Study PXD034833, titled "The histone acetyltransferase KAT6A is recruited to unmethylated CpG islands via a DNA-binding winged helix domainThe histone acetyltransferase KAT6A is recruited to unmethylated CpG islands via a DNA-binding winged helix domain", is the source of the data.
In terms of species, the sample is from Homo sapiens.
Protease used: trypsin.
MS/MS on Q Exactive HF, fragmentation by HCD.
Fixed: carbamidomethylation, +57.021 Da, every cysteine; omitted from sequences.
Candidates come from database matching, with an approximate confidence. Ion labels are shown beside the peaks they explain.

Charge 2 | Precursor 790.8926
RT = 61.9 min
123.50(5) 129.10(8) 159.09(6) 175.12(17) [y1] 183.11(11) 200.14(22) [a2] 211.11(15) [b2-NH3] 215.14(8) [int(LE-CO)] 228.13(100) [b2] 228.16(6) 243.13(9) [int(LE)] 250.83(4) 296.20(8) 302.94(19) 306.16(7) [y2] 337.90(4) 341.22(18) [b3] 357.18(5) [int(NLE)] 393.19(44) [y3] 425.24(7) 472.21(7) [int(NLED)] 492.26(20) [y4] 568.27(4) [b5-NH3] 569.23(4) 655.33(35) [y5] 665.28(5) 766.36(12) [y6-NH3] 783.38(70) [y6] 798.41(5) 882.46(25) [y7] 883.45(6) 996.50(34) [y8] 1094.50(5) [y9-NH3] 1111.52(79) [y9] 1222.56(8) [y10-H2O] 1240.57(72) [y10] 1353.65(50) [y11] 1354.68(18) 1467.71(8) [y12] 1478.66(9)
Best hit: INLEDNVQYVSMR [0.99]
Error: +2.7 ppm
Intensity explained: 84%
Bond coverage: 12 of 12
Organism: Homo sapiens
Residues whose order the peaks leave open: none